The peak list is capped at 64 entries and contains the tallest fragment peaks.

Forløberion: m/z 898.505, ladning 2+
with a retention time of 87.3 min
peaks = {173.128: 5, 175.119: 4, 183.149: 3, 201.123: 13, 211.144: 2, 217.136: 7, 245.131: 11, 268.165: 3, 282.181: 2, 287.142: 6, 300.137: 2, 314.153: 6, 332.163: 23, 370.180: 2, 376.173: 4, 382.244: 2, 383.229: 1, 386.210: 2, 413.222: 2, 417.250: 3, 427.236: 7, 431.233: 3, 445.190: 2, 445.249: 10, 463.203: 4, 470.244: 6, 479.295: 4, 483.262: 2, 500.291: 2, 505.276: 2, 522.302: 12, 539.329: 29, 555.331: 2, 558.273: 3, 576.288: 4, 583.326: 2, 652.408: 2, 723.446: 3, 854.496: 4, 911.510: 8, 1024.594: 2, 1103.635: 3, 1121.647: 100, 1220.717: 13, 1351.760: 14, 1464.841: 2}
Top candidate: SLMIMVPLGMAIPPGLR, probability 99%
Modifications: none
Monoisotopic mass: 1794.9922 Da
Share of listed intensity explained: 89%
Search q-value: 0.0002
Order taken from the database: S1-L2, P13-L16
Identified fragments: a2 = 173.128, y1 = 175.119, int. PL-CO = 183.149, b2 = 201.123, int. PL = 211.144, int. LM-CO = 217.136, int. LM = 245.131, int. PLG = 268.165, int. AIP = 282.181, b3-H2O = 314.153, b3 = 332.163, int. MIM = 376.173, int. MAIP = 413.222, a4 = 417.250, b4-H2O = 427.236, b4 = 445.249, int. PLGMA = 470.244, y5-NH3 = 522.302, y5 = 539.329, b5-H2O = 558.273, b5 = 576.288, int. PLGMAI = 583.326, y6 = 652.408, y7 = 723.446, y8 = 854.496, y9 = 911.510, y10 = 1024.594, y11 = 1121.647, y12 = 1220.717, y13 = 1351.760, y14 = 1464.841

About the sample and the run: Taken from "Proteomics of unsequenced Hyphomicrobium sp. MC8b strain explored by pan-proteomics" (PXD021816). The sample derives from Hyphomicrobium sp. MC8b. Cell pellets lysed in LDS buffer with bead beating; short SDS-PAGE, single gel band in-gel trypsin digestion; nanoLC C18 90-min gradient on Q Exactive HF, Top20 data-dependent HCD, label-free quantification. Sample conditions: strain: MC8b; material: cells; medium: mineral minimal medium; time: exponential phase; genome: PRJEB40967. Peptides were produced with trypsin as the protease. The data come from Q Exactive HF.